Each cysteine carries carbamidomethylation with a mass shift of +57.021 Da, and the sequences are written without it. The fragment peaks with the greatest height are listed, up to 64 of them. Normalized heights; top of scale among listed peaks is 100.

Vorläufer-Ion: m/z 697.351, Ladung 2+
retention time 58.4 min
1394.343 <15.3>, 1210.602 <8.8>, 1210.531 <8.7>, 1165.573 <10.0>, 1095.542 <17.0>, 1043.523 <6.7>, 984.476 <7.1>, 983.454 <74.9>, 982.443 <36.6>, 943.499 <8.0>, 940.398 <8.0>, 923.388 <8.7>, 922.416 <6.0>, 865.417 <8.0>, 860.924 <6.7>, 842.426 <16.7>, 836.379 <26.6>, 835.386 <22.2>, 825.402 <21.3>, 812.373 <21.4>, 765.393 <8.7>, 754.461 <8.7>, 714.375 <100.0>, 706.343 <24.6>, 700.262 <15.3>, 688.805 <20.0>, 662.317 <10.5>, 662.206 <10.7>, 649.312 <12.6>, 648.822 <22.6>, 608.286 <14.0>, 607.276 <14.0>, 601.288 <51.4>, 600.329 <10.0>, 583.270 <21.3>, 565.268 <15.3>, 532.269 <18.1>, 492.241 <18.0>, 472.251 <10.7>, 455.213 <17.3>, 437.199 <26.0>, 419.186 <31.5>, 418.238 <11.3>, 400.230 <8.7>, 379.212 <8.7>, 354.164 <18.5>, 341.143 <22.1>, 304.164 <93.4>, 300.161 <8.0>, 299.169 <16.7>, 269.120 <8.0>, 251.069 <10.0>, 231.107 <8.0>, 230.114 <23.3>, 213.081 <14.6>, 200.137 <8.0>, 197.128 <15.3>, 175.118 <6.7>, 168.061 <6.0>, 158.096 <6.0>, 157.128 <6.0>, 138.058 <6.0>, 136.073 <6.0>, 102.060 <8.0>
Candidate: LANLFEVDESTR
Estimated probability: 0.90
Other possibilities: -
Chemical formula: C60H96N16O22; Calculated monoisotopic mass: 1392.6885 Da; Bonds covered: 7 of 11; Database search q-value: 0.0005; Observed mass: 1392.687 Da
Fragment annotation: 982.443 (y8) | 706.343 (y6) | 835.386 (y7) | 492.241 (y4) | 1095.542 (y9) | 299.169 (b3) | 607.276 (y5) | 175.118 (y1)

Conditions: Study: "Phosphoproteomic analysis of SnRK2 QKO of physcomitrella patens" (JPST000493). Sample details: organism: Physcomitrella patens. Digestion: trypsin. Mass spectrometer used: TripleTOF 5600.